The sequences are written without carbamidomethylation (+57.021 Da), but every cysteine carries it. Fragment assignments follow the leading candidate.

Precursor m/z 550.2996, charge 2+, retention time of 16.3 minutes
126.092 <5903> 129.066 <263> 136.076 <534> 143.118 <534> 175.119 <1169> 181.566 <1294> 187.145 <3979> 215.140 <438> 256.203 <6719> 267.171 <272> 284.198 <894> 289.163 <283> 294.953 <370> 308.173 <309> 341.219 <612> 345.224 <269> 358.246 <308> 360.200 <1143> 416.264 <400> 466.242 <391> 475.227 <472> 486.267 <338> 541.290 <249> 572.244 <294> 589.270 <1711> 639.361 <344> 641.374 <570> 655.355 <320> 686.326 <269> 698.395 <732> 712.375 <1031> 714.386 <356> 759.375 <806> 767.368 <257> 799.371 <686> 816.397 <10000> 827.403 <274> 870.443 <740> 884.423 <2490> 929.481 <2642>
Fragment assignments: y1 at 175.119, y2 at 289.163, y3 at 360.200, y4 at 475.227, y5 at 589.270, y6 at 759.375, y7 at 816.397, y8 at 929.481, b2 at 284.198, b3 at 341.219, y5-NH3 at 572.244, y7-NH3 at 799.371, b2-NH3 at 267.171, a1 at 143.118, a2 at 256.203, prec-H2O^2+ at 541.290, Imm-K(ac)-NH3 at 126.092
Rank 1: K(ac)LGK(ac)NDANR
Assignment confidence: high, 90%
Formula: C45H78N16O16; Error: +5.9 ppm; From protein: Serine/threonine-protein kinase Haspin homolog ALK1 (ALK1, P43633); Protein positions: 709-717; Protein's organism: Saccharomyces cerevisiae; Precursor neutral mass: 1098.585 Da; Residues the ladder does not order: none

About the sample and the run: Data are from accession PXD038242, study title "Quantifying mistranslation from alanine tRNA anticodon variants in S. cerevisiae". organism=Saccharomyces cerevisiae. Recorded for this sample: material: cells; medium: medium lacking leucine and uracil. The enzyme used for digestion was trypsin. Fragmentation: HCD; instrument: Orbitrap Eclipse.